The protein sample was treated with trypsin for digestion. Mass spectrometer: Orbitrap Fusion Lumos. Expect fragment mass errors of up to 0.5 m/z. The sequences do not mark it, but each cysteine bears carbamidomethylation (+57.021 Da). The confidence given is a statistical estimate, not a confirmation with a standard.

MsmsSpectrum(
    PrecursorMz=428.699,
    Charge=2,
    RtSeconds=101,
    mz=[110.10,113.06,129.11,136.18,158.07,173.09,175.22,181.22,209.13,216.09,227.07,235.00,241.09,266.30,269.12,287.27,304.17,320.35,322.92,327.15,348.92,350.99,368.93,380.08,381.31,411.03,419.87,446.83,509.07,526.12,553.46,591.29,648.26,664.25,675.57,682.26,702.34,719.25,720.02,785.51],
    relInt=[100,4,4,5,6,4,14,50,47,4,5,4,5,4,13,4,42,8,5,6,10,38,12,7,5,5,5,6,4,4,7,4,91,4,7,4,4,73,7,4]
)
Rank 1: HAGGTEER [almost certain]
Monoisotopic mass: 855.3835 Da
Intensity explained: 55%
Backbone bonds with an ion: 5 of 7
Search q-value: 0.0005
Matched peaks: 158.07 is y1-NH3; 175.22 is y1; 181.22 is a2; 209.13 is b2; 266.30 is b3; 304.17 is y2; 419.87 is prec-H2O 2+; 591.29 is y5; 648.26 is y6; 664.25 is b7-H2O; 682.26 is b7; 702.34 is y7-NH3; 719.25 is y7